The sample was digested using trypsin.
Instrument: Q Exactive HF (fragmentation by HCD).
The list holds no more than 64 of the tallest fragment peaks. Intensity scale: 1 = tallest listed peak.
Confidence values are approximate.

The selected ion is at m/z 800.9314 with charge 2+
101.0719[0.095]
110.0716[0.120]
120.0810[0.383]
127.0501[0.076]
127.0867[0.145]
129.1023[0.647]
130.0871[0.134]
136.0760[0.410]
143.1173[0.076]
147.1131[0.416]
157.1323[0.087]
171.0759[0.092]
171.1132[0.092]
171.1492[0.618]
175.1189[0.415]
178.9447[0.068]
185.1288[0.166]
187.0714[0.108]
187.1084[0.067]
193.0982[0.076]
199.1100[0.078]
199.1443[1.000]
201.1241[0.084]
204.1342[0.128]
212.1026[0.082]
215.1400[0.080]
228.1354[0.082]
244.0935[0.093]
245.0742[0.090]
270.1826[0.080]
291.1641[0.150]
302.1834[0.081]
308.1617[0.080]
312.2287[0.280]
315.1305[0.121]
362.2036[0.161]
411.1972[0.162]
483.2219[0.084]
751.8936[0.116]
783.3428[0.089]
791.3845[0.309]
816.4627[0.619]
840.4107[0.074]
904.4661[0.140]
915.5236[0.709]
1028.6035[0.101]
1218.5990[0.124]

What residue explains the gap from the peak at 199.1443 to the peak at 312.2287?
Between the peaks lies a gap of 113.0844, matching leucine or isoleucine (L/I), for which the residue mass is 113.0841.

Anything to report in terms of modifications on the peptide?
Modifications to report: none.

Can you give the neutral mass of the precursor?
M = (m/z − 1.00728) × 2 = 1599.848 Da.

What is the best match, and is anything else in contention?
VVIAADQISDNLASGK [near certain, 99%]

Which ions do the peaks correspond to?
imm(Q) (101.07) | y1-H2O (129.10) | y1-NH3 (130.09) | y1 (147.11) | a2 (171.15) | y2-NH3 (187.11) | b2 (199.14) | y2 (204.13) | y3 (291.16) | b3 (312.23) | int ADQ (315.13) | y4 (362.20) | y8 (791.38) | y9 (904.47) | y12 (1218.60)

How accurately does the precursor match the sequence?
The calculated value is m/z 800.9307, and the resulting error is +0.9 ppm.

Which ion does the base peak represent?
mz=199.1443; ion=b2; description=the first 2 residues (VV), charge 1+

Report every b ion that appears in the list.
b2 and b3.